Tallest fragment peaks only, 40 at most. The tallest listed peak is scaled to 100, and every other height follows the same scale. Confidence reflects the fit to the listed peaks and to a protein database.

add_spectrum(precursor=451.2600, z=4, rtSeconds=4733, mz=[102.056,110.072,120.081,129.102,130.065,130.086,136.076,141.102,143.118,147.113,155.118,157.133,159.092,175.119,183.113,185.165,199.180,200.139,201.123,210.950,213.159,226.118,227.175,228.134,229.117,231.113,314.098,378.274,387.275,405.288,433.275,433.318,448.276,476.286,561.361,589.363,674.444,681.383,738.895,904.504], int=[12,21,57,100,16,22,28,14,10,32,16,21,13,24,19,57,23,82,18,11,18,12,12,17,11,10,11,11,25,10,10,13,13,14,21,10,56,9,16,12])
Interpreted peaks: 147.113 y1 | 476.286 y4 | 589.363 y5 | 904.504 y8 | 681.383 y12^2+ | 738.895 y13^2+ | 213.159 b2 | 129.102 y1-18 | 130.086 y1-17 | 185.165 a2 | 102.056 imm. E
Best candidate: IVIDSEIKDSLLSNKK
Estimated probability: 90%
Modified residues: none
Elemental formula: C79H140N20O27
Calculated mass: 1801.0197 Da
Matched intensity: 33%
Bonds covered: 7 of 15
Protein: MAX gene-associated protein (MGA, Q8IWI9)
Location: 2928-2943
Order not shown by the fragments: I1-V2, S5-K8, D9-L11, S13-K15

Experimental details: Derived from Homo sapiens. Conditions of this sample: material: peripheral blood mononuclear cells; treatment: untreated control; extract: nuclear proteins; method: Q Exactive LC-MS/MS. The peptides result from digestion with trypsin. Peptides were fragmented with HCD.